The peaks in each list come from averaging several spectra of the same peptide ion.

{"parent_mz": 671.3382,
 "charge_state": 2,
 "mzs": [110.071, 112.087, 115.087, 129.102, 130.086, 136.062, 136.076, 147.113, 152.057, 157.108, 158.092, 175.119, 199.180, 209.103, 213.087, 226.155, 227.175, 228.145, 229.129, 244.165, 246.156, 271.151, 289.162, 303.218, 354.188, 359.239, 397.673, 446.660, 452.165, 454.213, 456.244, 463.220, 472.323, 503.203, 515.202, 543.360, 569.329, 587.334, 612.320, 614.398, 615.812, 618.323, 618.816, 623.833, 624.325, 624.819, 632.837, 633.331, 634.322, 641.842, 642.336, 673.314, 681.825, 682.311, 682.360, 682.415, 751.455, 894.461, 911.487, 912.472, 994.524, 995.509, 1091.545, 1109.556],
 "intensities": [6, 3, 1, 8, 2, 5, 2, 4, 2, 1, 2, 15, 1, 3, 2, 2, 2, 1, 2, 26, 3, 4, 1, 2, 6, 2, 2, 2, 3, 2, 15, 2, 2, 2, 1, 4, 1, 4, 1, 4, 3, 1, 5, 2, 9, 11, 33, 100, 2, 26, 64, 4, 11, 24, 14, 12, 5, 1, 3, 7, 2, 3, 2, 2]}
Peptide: GGRT(+58.01)C(+58.01)HAAIIAR
Conf.: probable
Modifications: carboxymethylation on T4 and carboxymethylation on C5; Molecular formula: C54H92N20O18S; Calculated mass: 1340.6619 Da; Cleavages seen: 9 of 11; Protein match: Phosphoenolpyruvate synthase (ppsA, P23538)
Interpreted peaks: 110.07 = immonium H, 112.09 = immonium R-NH3, 157.11 = y1-H2O, 158.09 = y1-NH3, 175.12 = y1, 228.15 = y2-H2O, 229.13 = y2-NH3, 246.16 = y2, 271.15 = b3, 359.24 = y3, 472.32 = y4, 543.36 = y5, 614.40 = y6, 751.46 = y7, 912.47 = y8

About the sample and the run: The sample was obtained from Escherichia coli. Fragmentation by HCD.